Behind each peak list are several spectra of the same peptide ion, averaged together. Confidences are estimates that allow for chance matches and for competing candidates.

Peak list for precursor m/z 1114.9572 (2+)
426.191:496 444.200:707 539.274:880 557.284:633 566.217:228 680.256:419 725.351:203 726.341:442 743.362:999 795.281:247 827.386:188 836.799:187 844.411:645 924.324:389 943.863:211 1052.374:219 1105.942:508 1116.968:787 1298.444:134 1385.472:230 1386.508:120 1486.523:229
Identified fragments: 426.191 [b4-18] | 444.200 [b4] | 539.274 [b5-18] | 557.284 [b5] | 566.217 [y4] | 680.256 [y6] | 725.351 [b6-18] | 726.341 [b6-17] | 743.362 [b6] | 795.281 [y7] | 827.386 [b7-17] | 836.799 [y14(2+)] | 844.411 [b7] | 924.324 [y8] | 943.863 [y16(2+)] | 1052.374 [y9] | 1105.942 [prec-18(2+)] | 1298.444 [y11] | 1385.472 [y12] | 1486.523 [y13]
Top candidate: DNLTLWTSDMQEDGGDEM(ox)R - firm
PTMs: oxidation on M18
Formula: C89H137N25O38S2
Calculated mass: 2227.8998 Da
Stretches of unproven order: D1-L3, D9-M10, D16-R19

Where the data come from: Sample species: Zea mays. Frag. method: CID.